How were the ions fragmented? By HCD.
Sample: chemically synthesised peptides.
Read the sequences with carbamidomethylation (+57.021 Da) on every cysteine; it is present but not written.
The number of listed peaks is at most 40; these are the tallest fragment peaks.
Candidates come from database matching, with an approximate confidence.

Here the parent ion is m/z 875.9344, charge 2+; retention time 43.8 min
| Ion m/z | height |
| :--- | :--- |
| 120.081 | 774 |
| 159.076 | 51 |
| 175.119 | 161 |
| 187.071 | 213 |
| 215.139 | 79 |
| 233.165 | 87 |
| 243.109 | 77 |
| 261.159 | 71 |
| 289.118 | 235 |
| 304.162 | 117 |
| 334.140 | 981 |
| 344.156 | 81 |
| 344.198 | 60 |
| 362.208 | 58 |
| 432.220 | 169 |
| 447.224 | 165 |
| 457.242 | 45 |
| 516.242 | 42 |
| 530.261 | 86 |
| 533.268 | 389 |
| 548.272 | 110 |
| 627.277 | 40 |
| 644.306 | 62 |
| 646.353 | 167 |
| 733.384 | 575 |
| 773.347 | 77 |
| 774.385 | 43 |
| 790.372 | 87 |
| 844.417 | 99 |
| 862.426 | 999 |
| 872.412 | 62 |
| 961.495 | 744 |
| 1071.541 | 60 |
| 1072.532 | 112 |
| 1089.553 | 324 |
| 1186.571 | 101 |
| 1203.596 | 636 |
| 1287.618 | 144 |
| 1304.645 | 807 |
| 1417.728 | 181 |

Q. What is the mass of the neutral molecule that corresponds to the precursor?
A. Neutral mass = 2 × (m/z − 1.00728) = 1749.854 Da.

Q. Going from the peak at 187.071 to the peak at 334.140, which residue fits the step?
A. The match is phenylalanine (F): gap 147.069, residue mass 147.068.

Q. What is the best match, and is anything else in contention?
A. DAFLTNQVESLTQER - 99%

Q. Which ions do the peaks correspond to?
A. 862.426: y7+ | 334.140: b3+ | 1304.645: y11+ | 120.081: Imm-F | 961.495: y8+ | 1203.596: y10+ | 733.384: y6+ | 533.268: y4+ | 1089.553: y9+ | 187.071: b2+ | 1417.728: y12+ | 432.220: y3+ | 646.353: y5+ | 447.224: b4+ | 175.119: y1+ | 1287.618: y11-NH3+ | 304.162: y2+ | 1072.532: y9-NH3+ | 548.272: b5+ | 1186.571: y10-NH3+ | 844.417: y7-H2O+ | 233.165: internal FL-CO | 790.372: b7+ | 530.261: b5-H2O+ | 344.156: internal TNQ | 215.139: internal LT | 773.347: b7-NH3+ | 243.109: internal NQ | 261.159: internal FL | 872.412: b8-NH3+ | 644.306: b6-H2O+ | 344.198: internal FLT-H2O | 1071.541: y9-H2O+ | 362.208: internal FLT | 159.076: a2+ | 457.242: internal LTNQ | 774.385: y13-NH3++ | 516.242: y4-NH3+

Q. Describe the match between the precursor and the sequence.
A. theoretical_mz=875.9339; error=+0.5 ppm.